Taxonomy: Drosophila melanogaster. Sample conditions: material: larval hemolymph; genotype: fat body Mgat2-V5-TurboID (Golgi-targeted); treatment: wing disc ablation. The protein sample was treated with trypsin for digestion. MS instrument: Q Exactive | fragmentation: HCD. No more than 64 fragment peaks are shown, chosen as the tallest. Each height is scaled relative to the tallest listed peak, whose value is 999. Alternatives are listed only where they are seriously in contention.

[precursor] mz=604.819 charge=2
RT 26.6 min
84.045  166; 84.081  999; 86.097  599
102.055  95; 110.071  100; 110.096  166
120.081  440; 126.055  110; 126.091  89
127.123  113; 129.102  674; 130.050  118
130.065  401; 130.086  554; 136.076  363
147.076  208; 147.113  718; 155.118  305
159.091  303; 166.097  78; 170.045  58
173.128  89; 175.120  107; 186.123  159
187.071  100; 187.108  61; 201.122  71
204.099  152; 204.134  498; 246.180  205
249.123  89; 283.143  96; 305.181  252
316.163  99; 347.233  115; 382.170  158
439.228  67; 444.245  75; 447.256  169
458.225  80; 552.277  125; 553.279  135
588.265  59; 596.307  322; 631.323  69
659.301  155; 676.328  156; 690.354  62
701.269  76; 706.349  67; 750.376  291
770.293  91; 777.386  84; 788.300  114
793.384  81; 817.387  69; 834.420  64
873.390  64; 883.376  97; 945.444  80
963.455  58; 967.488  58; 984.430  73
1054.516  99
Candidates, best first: {"(+26.02)-KSTDFAWTVK": "probable"}
Modified residues: an acetaldehyde adduct on the N-terminus | Monoisotopic mass: 1207.6237 Da | Matched intensity: 45% | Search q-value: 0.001 | Source protein: Larval serum protein 1 alpha chain (Lsp1alpha, P11995) | Species: Drosophila melanogaster | Measured neutral mass: 1207.623 Da
Fragment assignments: 147.113 [y1+], 246.180 [y2+], 967.488 [y8+], 1054.516 [y9+], 155.118 [b1+], 458.225 [b4+], 676.328 [b6+], 963.455 [b8+], 129.102 [y1-H2O+], 130.086 [y1-NH3+], 588.265 [b5-NH3+], 659.301 [b6-NH3+], 945.444 [b8-H2O+], 127.123 [a1+], 596.307 [prec-NH3++], 84.081 [imm. K-NH3], 120.081 [imm. F], 159.091 [imm. W]